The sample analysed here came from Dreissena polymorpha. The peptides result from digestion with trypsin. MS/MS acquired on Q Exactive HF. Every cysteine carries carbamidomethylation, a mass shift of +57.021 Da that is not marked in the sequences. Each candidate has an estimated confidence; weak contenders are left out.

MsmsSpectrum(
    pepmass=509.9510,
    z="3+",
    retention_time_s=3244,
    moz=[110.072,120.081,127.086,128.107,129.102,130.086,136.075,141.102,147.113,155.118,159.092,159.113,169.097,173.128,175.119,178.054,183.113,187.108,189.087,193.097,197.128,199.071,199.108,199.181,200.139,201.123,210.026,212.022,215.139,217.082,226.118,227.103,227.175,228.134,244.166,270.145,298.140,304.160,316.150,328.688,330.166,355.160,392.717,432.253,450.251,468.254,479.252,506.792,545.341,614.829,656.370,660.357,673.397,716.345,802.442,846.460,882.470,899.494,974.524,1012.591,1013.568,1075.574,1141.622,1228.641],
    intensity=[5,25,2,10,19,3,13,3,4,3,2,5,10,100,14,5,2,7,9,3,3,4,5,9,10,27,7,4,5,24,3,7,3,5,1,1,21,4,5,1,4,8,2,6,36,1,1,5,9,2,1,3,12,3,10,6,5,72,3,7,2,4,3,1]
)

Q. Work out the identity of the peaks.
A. y1 at 175.119, y2 at 304.160, y3 at 432.253, y4 at 545.341, y5 at 673.397, y6 at 802.442, y7 at 899.494, y7(2+) at 450.251, y8(2+) at 506.792, y9 at 1141.622, y10 at 1228.641, y10(2+) at 614.829, b2 at 201.123, y5-17 at 656.370, y5-17(2+) at 328.688, y6-18(2+) at 392.717, y7-17 at 882.470, b2-18 at 183.113, a2 at 173.128, internal VS-28 at 159.113, internal VS-18 at 169.097, internal VS at 187.108, internal SE-28 at 189.087, internal SE-18 at 199.071, internal PE-28 at 199.108, internal SE at 217.082, internal PE at 227.103, internal VSE-18 at 298.140, internal VSE at 316.150, internal SEL at 330.166, internal PEQ at 355.160

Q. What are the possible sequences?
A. SIVSELPEQLKER [firm]

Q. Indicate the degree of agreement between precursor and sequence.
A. Theoretical m/z = 509.9508, thus error = +0.5 ppm.